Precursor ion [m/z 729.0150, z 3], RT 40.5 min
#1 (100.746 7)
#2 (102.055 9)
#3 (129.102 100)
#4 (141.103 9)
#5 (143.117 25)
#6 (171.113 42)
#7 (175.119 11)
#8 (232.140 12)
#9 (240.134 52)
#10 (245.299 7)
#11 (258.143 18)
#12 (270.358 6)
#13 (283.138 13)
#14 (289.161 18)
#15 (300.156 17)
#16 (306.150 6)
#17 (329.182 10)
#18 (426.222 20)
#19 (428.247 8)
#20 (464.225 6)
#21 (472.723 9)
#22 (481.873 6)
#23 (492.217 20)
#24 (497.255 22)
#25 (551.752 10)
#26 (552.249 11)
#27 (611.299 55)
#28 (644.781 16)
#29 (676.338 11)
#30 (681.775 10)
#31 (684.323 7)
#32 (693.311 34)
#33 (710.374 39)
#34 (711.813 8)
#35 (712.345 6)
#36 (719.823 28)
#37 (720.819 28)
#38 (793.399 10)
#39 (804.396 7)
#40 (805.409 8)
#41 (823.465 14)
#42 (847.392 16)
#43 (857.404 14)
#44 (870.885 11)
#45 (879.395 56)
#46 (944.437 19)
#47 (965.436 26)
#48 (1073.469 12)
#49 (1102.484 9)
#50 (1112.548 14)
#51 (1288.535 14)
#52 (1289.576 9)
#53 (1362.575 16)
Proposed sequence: VAEKPGQLSSDESM[Oxidation]VNAHNR (firm)
Formula: C88H145N29O34S | Precursor mass error: +0.1 ppm | Share of listed intensity explained: 58% | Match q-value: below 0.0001 | Protein: Exopolysaccharide glucosyl ketal-pyruvate-transferase (pssM, Q9FCP2) | Protein positions: 261-280 | Observed mass: 2184.023 Da
Assignments: 879.40 (y16++) | 611.30 (y5) | 240.13 (int EK-H2O) | 171.11 (b2) | 710.37 (b7) | 143.12 (a2) | 497.26 (y4) | 426.22 (y3) | 944.44 (y8) | 289.16 (y2) | 258.14 (int EK) | 300.16 (b3) | 847.39 (y16-CH4SO++) | 1362.58 (y12) | 823.47 (b8) | 1112.55 (b11) | 857.40 (y7) | 283.14 (int PGQ) | 1073.47 (y9) | 175.12 (y1) | 870.89 (y16-NH3++) | 329.18 (int AEK) | 681.78 (y12++) | 793.40 (y7-CH4SO) | 102.06 (E immonium) | 472.72 (y8++) | 428.25 (b4) | 306.15 (y5++)

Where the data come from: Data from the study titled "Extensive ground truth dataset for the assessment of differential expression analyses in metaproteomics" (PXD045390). Digestion: trypsin. Fragmentation by HCD; spectra measured on Orbitrap Exploris 480.